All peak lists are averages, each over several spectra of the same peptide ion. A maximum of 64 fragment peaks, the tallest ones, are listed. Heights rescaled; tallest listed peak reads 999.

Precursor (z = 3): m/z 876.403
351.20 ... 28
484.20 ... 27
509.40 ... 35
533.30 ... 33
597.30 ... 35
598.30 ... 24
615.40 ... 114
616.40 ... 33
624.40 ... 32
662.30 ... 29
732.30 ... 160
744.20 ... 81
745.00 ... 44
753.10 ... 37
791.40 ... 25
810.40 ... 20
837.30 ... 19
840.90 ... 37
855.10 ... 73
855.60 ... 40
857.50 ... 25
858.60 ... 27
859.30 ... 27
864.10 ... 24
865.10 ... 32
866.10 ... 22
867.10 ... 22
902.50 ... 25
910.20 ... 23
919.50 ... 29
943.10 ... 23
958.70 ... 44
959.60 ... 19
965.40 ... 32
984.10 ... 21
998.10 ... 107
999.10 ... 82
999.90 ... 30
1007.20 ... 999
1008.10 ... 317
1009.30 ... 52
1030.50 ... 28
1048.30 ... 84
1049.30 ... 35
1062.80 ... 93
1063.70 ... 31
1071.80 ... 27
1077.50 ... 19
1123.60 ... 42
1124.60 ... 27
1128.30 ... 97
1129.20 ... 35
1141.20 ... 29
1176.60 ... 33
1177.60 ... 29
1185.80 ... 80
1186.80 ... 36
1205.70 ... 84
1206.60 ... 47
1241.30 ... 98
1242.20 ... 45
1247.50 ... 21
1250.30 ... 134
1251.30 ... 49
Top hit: KEDLEPPAQDQEAKEQEEGEEAK, probability 99%
Modifications: none | Formula: C108H171N29O47 | Calculated mass: 2626.1882 Da | Backbone bonds with an ion: 9 of 22 | From protein: Gamma-synuclein (Sncg, Q63544) | Location: 97-119
Assignments: 1007.20 y18²⁺, 1250.30 y22²⁺, 615.40 y11-H2O²⁺ or b5, 998.10 y18-H2O²⁺, 1241.30 b22²⁺ or y22-H2O²⁺, 1128.30 y20²⁺, 1062.80 y19-NH3²⁺ or y19-H2O²⁺, 1048.30 y9, 1205.70 b21²⁺, 744.20 y13-NH3²⁺ or y13-H2O²⁺, 1123.60 b10, 1049.30 y9 iso1, 624.40 y11²⁺, 662.30 y6, 1124.60 b10 iso1, 1247.50 y11, 810.40 y14²⁺

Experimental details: The specimen is from Rattus norvegicus. Fragmentation method: CID. Fragment masses are of low resolution, good to about 0.5 m/z.